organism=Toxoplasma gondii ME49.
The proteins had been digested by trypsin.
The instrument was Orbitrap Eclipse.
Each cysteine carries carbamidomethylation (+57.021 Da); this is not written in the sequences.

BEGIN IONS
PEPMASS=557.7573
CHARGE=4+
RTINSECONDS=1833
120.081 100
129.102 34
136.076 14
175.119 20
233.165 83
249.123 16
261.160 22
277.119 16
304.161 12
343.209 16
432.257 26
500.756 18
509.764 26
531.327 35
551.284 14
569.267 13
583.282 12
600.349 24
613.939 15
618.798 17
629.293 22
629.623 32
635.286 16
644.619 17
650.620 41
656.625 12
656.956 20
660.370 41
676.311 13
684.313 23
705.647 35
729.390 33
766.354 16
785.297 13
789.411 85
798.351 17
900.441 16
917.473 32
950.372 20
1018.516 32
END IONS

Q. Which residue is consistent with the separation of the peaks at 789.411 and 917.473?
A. That is a gap of 128.062, so it matches glutamine (Q) (residue mass 128.059).

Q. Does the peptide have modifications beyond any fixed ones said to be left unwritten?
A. Yep: oxidation on M10.

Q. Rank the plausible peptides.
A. LFEDKDEDAM(ox)TQEEVKER
Reliability: confident, 99%

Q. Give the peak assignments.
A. 120.081 (F immonium) | 175.119 (y1) | 233.165 (a2) | 249.123 (int. FE-CO) | 261.160 (b2) | 277.119 (int. FE) | 304.161 (y2) | 432.257 (y3) | 500.756 (y8-H2O++) | 509.764 (y8++) | 531.327 (y4) | 551.284 (y9-CH4SO++) | 583.282 (y9++) | 618.798 (y10++) | 656.625 (y16+++) | 656.956 (y16+++ isotope) | 660.370 (y5) | 676.311 (y11++) | 705.647 (y17+++) | 766.354 (y13-CH4SO++) | 789.411 (y6) | 798.351 (y13++) | 900.441 (y7-NH3) | 917.473 (y7) | 1018.516 (y8)

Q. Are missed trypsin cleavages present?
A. 2; cleavage was missed after K5 and K16.